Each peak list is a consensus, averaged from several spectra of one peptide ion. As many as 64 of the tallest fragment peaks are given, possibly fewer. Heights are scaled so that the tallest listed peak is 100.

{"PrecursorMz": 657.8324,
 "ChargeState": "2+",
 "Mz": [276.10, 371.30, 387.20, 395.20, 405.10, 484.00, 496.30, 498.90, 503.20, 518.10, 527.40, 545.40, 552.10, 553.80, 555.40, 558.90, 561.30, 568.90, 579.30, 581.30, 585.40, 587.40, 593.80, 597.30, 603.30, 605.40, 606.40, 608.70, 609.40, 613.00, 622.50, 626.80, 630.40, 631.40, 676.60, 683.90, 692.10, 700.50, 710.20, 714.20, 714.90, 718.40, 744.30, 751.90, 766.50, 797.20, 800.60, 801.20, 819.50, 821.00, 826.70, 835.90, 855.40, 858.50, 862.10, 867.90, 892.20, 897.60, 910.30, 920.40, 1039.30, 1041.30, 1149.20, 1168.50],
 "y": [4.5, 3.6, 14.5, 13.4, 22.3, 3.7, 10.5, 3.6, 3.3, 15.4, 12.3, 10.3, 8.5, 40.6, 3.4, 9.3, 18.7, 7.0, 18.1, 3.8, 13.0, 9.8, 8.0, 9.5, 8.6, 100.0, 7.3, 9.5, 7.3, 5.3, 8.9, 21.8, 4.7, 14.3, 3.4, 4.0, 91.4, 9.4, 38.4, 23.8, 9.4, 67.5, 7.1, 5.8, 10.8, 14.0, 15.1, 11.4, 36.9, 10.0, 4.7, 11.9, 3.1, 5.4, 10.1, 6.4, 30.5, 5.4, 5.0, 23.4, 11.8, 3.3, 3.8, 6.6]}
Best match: Q(pyro)PWTTLSIEEK [0.99]
Mods: cyclisation to pyroglutamate on Q1
Theoretical neutral mass: 1313.6503 Da
Explained intensity: 49%
Source protein: Cytochrome c oxidase polypeptide 5, mitochondrial (cox5, O74988)
Species: Schizosaccharomyces pombe
Order not shown by the fragments: Q1-P2
Marked peaks: y2 276.10, y3 405.10, y4 518.10, y5 605.40, y6 718.40, y7 819.50, y8 920.40, y9++ 553.80, b3 395.20, b4 496.30, b5 597.30, b6 710.20, b7 797.20, b8 910.30, b9 1039.30, b10 1168.50, y3-H2O 387.20, b5-H2O 579.30, y5 iso1 606.40

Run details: The sample analysed here came from Schizosaccharomyces pombe. Which fragmentation method? CID. Fragment m/z values are accurate only to about 0.5.